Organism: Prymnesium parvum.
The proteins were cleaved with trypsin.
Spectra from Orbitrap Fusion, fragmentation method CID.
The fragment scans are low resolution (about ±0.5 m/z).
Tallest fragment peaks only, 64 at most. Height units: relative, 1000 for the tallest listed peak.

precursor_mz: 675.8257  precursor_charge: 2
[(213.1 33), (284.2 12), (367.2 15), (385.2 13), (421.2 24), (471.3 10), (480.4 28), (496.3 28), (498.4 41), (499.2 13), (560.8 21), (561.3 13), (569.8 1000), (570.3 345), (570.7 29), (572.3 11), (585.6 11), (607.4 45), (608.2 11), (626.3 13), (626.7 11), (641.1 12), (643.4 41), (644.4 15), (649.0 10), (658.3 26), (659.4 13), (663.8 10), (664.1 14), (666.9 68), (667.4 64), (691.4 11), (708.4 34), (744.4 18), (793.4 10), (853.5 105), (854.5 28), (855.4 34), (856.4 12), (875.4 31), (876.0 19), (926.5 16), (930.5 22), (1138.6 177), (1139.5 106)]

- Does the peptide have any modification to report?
  Reportable modification: yes; carbamidomethylation on C9.

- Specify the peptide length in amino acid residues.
  Length: 11 residues.

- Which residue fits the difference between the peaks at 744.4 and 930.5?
  The gap comes to 186.1. The residue that fits is tryptophan (W), residue mass 186.1.

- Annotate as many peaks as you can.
  213.1 [b2] | 421.2 [y3] | 496.3 [b5] | 560.8 [y9-H2O++] | 569.8 [y9++] | 607.4 [y4] | 608.2 [y4 13C] | 643.4 [b6] | 644.4 [b6 13C] | 666.9 [parent-H2O++] | 708.4 [y5] | 744.4 [b7] | 855.4 [y6] | 856.4 [y6 13C] | 930.5 [b8] | 1138.6 [y9] | 1139.5 [y9 13C]

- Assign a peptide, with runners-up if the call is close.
  VLPDAFTWC(cam)NK
ID confidence: 99%
Next best: none

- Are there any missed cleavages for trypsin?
  No site was missed.

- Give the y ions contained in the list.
  y3, y4, y5, y6 and y9.

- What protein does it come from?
  Peptidase C1A papain C-terminal domain-containing protein (AB1Y20_021412, A0AB34JL53), residues 54 to 64.

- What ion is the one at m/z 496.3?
  It is b5 at m/z 496.3: the first 5 residues (VLPDA), charge 1+.